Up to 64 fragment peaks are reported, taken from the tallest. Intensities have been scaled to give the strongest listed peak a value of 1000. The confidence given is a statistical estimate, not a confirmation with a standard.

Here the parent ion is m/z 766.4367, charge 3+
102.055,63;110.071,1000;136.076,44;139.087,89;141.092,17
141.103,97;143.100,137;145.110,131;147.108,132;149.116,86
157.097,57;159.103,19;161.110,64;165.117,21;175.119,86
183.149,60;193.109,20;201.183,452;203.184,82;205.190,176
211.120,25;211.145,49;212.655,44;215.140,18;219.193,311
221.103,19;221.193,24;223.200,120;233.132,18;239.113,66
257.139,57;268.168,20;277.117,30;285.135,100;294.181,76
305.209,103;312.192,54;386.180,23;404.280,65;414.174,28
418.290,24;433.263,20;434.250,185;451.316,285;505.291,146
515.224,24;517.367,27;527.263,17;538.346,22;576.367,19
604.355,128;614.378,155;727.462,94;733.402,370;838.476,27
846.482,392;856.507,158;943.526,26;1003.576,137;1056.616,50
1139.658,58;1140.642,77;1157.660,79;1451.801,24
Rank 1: [iTRAQ8plex]-EAVELPLTHFELYK[iTRAQ8plex], 99%
PTMs: an iTRAQ 8-plex tag on the N-terminus and an iTRAQ 8-plex tag on K14 | Precursor mass error: -2.0 ppm | Bonds covered: 13 of 13 | Organism: Acanthochromis polyacanthus
Peaks accounted for:
- 451.316: y1
- 614.378: y2
- 727.462: y3
- 856.507: y4
- 1003.576: y5
- 1140.642: y6
- 1451.801: y9
- 434.250: b1
- 505.291: b2
- 604.355: b3
- 733.402: b4
- 846.482: b5
- 943.526: b6
- 1056.616: b7
- 1157.660: b8
- 838.476: y11-H2O²⁺
- 1139.658: b8-H2O
- 576.367: a3
- 183.149: int. LP-CO
- 211.120: int. TH-CO
- 211.145: int. LP
- 221.103: int. TH-H2O
- 239.113: int. TH
- 257.139: int. HF-CO
- 277.117: int. FE
- 285.135: int. HF
- 294.181: int. PLT-H2O
- 312.192: int. PLT
- 386.180: int. THF
- 414.174: int. HFE
- 515.224: int. THFE
- 102.055: immonium E
- 110.071: immonium H
- 136.076: immonium Y
- 305.209: cleaved tag

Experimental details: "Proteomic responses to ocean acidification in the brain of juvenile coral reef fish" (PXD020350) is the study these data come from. Taxonomy: Acanthochromis polyacanthus. Cleaved with trypsin. MS/MS acquired on Q Exactive HF.